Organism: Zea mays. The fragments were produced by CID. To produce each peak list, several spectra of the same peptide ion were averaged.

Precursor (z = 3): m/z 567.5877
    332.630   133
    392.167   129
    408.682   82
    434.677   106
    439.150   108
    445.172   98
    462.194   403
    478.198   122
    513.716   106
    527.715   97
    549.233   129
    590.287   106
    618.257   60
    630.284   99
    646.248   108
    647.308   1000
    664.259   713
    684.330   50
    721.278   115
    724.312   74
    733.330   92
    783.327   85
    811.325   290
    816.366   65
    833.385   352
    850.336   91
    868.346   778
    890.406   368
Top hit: PQHDADFGWGKPQSM [99%]
PTMs: none
Chemical formula: C75H105N21O23S
Intensity explained: 91%
Annotation: 332.630 [b(6) 2+], 408.682 [y(7)-NH3 2+], 434.677 [b(8) 2+], 439.150 [internal-HDAD], 445.172 [y(4)-NH3], 462.194 [y(4)], 478.198 [b(4)], 527.715 [b(9) 2+], 549.233 [b(5)], 590.287 [y(5)], 630.284 [y(6)-NH3], 646.248 [b(6)-H2O], 647.308 [y(6)], 664.259 [b(6)], 724.312 [b(13)-NH3 2+], 783.327 [a(7)], 811.325 [b(7)], 816.366 [y(7)-NH3], 833.385 [y(7)], 850.336 [b(8)-H2O], 868.346 [b(8)], 890.406 [y(8)]